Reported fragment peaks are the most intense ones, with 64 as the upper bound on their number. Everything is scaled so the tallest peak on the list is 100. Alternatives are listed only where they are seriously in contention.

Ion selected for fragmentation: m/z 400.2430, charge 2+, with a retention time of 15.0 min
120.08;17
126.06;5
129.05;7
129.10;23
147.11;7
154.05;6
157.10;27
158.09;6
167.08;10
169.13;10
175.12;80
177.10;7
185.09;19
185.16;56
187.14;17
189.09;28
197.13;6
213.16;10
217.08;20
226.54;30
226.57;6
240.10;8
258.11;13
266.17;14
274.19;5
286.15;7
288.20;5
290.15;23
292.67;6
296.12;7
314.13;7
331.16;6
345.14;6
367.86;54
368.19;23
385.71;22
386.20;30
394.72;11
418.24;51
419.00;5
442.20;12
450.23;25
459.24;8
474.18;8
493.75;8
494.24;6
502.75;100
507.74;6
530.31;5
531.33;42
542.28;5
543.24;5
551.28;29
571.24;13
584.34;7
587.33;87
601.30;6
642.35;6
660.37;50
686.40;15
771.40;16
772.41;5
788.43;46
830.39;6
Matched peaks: y1 (175.12), y4 (530.31), y5 (587.33), y6 (686.40), b2 (213.16), y1-17 (158.09), y2-17 (286.15), a2 (185.16)
Ranked matches:
1. LVGQVQR, 90%
Mods: none
Elemental formula: C34H62N12O10
Monoisotopic mass: 798.4712 Da
Error: +0.3 ppm
Bonds covered: 4 of 6
Order not shown by the fragments: Q4-Q6
Probable second peptide in the scan: VPSEQEIKDR/3 at m/z 400.88, with b2 (197.13), y2 (290.15), y3 (418.24), y4 (531.33), y5 (660.37), y6 (788.43)

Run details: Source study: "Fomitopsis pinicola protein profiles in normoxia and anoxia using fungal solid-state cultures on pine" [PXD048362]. Organism(s): Fomitopsis pinicola. Proteolysis was carried out with trypsin. Acquired on Orbitrap Exploris 480.